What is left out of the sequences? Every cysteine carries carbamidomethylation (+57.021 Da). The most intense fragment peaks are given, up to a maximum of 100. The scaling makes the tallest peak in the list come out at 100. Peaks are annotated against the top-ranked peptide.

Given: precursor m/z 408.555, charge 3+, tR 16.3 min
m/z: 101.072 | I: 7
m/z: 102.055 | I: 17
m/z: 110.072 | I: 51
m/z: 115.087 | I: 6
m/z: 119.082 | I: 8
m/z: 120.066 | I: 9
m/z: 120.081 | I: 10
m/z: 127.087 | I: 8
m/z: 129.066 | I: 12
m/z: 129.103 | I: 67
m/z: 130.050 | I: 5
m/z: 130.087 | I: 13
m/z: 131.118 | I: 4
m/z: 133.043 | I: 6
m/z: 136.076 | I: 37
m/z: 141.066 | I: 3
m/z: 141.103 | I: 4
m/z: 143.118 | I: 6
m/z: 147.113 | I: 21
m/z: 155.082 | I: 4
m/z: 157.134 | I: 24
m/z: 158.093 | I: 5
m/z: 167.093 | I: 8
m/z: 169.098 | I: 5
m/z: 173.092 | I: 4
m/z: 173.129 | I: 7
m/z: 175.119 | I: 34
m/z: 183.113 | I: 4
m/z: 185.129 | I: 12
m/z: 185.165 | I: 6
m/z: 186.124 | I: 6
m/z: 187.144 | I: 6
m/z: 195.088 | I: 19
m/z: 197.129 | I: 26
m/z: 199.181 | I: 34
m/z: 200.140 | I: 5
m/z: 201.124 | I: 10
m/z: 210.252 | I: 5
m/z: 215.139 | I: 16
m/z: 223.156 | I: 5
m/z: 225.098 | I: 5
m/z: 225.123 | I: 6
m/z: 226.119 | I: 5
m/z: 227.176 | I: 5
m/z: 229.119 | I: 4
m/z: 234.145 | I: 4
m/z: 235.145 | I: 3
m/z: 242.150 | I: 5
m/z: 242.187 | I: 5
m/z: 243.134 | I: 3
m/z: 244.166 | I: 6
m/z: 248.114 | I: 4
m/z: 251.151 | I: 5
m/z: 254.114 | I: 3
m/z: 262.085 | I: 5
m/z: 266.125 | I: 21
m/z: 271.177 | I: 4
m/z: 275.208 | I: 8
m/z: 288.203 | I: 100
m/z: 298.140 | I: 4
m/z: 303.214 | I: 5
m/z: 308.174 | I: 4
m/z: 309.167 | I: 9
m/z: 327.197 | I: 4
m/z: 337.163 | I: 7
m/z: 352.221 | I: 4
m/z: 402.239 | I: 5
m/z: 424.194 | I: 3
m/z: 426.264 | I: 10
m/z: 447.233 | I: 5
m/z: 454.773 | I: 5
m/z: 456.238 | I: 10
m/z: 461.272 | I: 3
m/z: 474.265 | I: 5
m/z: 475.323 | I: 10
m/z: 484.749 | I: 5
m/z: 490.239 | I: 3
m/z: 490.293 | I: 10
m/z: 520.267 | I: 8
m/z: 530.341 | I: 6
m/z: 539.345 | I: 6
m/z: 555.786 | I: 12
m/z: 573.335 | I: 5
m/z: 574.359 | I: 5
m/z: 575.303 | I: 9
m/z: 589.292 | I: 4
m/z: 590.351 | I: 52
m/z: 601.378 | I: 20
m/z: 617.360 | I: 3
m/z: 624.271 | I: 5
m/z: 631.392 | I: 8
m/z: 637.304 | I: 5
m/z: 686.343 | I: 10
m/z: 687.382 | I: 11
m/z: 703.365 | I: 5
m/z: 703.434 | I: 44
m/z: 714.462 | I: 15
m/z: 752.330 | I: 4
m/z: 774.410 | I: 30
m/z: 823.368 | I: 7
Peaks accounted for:
* 175.119 = y1
* 288.203 = y2
* 474.265 = y4
* 573.335 = y5
* 687.382 = y6
* 774.410 = y7
* 456.238 = y8^2
* 484.749 = y9^2
* 520.267 = y10^2
* 555.786 = y11^2
* 185.129 = b2
* 158.093 = y1-NH3
* 271.177 = y2-NH3
* 447.233 = y8-H2O^2
* 157.134 = a2
* 266.125 = internal-AGH
* 337.163 = internal-AAGH
* 110.072 = imm(H)
Shortlist:
* IAAGHSNVADIR, probability 99%
Modified residues: none
Formula: C51H86N18O17
Calculated monoisotopic mass: 1222.6418 Da
Matched intensity: 31%
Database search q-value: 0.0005
Residues whose order the peaks leave open: A9-D10

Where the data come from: The sample was taken from Actinia fragacea. Sample details: extract: SDT buffer protein extract, trypsin digest. The digesting enzyme was trypsin. Acquisition: HCD on Q Exactive HF.